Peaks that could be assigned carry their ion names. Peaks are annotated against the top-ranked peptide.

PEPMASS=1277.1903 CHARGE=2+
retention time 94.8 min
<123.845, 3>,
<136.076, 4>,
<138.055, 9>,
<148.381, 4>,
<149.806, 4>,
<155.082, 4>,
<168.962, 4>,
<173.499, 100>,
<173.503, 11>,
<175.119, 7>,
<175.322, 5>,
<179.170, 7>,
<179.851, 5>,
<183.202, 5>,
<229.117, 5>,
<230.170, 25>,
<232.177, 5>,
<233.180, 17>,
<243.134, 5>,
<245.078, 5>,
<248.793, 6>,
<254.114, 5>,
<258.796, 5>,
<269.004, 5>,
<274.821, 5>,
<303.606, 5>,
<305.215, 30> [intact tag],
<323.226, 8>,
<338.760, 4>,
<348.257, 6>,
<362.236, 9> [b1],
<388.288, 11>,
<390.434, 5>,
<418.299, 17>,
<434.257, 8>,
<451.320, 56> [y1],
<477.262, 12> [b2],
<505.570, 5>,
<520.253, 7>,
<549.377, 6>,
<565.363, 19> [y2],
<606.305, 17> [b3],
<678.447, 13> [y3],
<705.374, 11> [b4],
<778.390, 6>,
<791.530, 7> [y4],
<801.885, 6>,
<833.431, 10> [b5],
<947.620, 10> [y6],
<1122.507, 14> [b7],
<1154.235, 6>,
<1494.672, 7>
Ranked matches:
#1 (tmtpro)-GDEVQC(cam)EIEELGVIINK(tmtpro) - secure
Modified residues: a TMTpro tag on the N-terminus, carbamidomethylation on C6 and a TMTpro tag on K17
Chemical formula: C98[13C]14H187N23[15N]4O37S
Theoretical neutral mass: 2552.3653 Da
Mass error: +0.3 ppm
Share of listed intensity explained: 36%
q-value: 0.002
Source protein: Oxaloacetate tautomerase Fahd2a, mitochondrial (Fahd2a, B2RYW9)
Organism: Rattus norvegicus
Neutral mass: 2552.366 Da

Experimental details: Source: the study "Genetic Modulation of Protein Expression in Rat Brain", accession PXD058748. The sample under study is from Rattus norvegicus. Digested with trypsin. The instrument in this experiment was Orbitrap Fusion; ions were fragmented by HCD.